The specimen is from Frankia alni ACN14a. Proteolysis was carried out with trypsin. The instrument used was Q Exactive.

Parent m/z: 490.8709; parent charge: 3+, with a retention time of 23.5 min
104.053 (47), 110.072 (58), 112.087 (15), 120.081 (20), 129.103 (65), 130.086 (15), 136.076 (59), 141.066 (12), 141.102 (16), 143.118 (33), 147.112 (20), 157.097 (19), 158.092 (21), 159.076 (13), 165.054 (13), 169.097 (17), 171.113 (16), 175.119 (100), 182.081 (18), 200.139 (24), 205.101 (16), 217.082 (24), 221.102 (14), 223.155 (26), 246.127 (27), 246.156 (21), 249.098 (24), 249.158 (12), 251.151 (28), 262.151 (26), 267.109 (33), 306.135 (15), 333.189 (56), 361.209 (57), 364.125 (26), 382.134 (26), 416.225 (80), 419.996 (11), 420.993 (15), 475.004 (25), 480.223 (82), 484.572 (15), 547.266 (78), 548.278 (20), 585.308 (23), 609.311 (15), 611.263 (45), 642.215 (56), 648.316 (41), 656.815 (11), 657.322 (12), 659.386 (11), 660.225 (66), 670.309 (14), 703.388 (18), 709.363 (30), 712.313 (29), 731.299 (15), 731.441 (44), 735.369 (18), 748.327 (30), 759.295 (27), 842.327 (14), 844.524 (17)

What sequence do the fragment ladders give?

Charge 3+ and m/z 490.8709 put the neutral mass of the precursor at 1469.591 Da.

From the C-terminus, the y series, with water plus one proton (19.018) as its origin:
y1 175.119: +156.101 = R
y2 246.156: +71.037 = A
y3 333.189: +87.033 = S
y4 480.223: +147.034 = M(+15.99)
y5 611.263: +131.040 = M
y6 712.313: +101.050 = T
Last y ion to whole peptide (MH+): 758.29 = residues left unassigned

b ions in order from the N-terminus, measured from a proton (1.007):
b2 267.109: +266.102 = a gap that may be E + H (this step gives no order)
b3 382.134: +115.025 = D
b5 660.225: +278.091 = a gap that may be D + Y, or F + M, or M + M(+15.99) (this step gives no order)
b6 759.295: +99.070 = V

These singly charged ions give only part of the sequence: <266.102>D<278.091>VTMM[Oxidation]SAR.

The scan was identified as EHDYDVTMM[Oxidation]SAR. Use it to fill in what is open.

- EH: calculated 266.102, observed 266.102
- YD: calculated 278.090, observed 278.091
Total: 1469.592 Da calculated, 1469.591 Da from the precursor.

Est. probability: 98%
Annotated peaks: 104.053 (immonium M); 110.072 (immonium H); 112.087 (immonium R-NH3); 136.076 (immonium Y); 141.066 (int(SA-H2O)); 158.092 (y1-NH3); 159.076 (int(SA)); 175.119 (y1); 246.156 (y2); 249.098 (b2-H2O); 267.109 (b2); 306.135 (y5^2+); 333.189 (y3); 364.125 (b3-H2O); 382.134 (b3); 416.225 (y4-CH4SO); 480.223 (y4); 547.266 (y5-CH4SO); 611.263 (y5); 642.215 (b5-H2O); 648.316 (y6-CH4SO); 660.225 (b5); 712.313 (y6); 731.299 (a6); 759.295 (b6); 842.327 (b7-H2O)